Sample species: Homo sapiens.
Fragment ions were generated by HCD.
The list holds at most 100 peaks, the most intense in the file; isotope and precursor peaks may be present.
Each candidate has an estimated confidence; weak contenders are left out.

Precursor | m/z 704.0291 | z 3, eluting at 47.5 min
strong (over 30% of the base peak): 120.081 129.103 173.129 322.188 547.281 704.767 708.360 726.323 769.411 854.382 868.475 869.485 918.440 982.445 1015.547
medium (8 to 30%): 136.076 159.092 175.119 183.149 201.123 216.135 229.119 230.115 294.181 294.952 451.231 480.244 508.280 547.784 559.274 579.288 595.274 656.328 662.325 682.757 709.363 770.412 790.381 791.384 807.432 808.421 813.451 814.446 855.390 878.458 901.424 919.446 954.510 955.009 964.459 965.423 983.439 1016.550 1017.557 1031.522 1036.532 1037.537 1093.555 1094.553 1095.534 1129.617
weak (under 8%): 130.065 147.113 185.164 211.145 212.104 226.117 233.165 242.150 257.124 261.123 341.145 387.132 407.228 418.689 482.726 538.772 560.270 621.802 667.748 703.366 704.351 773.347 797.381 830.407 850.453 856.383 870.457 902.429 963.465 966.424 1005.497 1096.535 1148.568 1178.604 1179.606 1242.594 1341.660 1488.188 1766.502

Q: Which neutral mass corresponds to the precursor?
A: That works out to 2109.065 Da: (m/z − 1.00728) × 3.

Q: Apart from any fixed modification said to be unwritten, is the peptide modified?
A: Yes. Reportable: oxidation on M13.

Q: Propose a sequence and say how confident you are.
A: KDVSEPIVFLQQM[Oxidation]QEFR (99%)

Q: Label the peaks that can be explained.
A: y1 (175.119), y2 (322.188), y3 (451.231), y3 2+ (226.117), y4 (579.288), y5 (726.323), y6 (854.382), y7 (982.445), y8 (1095.534), y9 (1242.594), y9 2+ (621.802), y10 (1341.660), b5 (559.274), b6 (656.328), b7 (769.411), b8 (868.475), b9 (1015.547), b9 2+ (508.280), y6-CH4SO (790.381), y6-H2O 2+ (418.689), y7-CH4SO (918.440), y7-NH3 (965.423), y7-H2O 2+ (482.726), y8-CH4SO (1031.522), y9-CH4SO (1178.604), y10-H2O 2+ (662.325), a2 (216.135), int(PI-CO) (183.149), int(PI) (211.145), int(LQ) (242.150), int(QQ) (257.124), immonium F (120.081), b7 iso1 (770.412), y6-CH4SO iso1 (791.384), y6 iso1 (855.390), b8 iso1 (869.485), y7-CH4SO iso1 (919.446), y7-NH3 iso1 (966.424), b9 iso1 (1016.550), b9 iso2 (1017.557), y8 iso1 (1096.535), y9-CH4SO iso1 (1179.606)

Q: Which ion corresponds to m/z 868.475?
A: The m/z 868.475 peak is b8, meaning the first 8 residues (KDVSEPIV), charge 1+.

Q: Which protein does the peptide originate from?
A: E3 ubiquitin-protein ligase TRIM13 (TRIM13, O60858), residues 240 to 256.

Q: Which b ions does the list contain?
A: b5, b6, b7, b8 and b9.